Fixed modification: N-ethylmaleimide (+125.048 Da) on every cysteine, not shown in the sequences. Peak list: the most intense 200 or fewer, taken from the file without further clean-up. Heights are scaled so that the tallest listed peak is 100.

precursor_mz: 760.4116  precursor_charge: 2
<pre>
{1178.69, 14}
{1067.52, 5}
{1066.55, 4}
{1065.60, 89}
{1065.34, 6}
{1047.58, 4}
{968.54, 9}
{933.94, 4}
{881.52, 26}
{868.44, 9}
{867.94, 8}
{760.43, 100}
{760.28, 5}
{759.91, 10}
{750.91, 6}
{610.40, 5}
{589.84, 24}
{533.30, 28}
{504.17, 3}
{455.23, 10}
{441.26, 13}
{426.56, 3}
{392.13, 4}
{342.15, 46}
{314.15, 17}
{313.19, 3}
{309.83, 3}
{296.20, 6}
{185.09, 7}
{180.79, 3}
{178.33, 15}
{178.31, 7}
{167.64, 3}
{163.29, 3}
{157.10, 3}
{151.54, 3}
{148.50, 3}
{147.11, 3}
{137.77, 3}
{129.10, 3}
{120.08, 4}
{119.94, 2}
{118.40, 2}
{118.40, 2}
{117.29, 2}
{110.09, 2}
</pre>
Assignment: LCLPSPSSPLGPVK, probability 0.90
Molecular formula: C69H114N16O20S; Precursor error: -1.9 ppm; Matched intensity: 56%; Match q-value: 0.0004; Measured neutral mass: 1518.809 Da
Assigned peaks: [(129.10, "y1-H2O"), (147.11, "y1"), (157.10, "PS-CO internal"), (185.09, "PS internal"), (314.15, "a2"), (342.15, "b2"), (441.26, "y9²⁺"), (455.23, "b3"), (533.30, "y11²⁺"), (589.84, "y12²⁺"), (610.40, "y6"), (881.52, "y9"), (968.54, "y10"), (1047.58, "y11-H2O"), (1065.60, "y11"), (1178.69, "y12")]

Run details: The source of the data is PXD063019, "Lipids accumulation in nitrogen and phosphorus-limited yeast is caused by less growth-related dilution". Organisms in this study: Yarrowia lipolytica and Rhodotorula toruloides. The proteins were cleaved with trypsin. The experiment used HCD for fragmentation.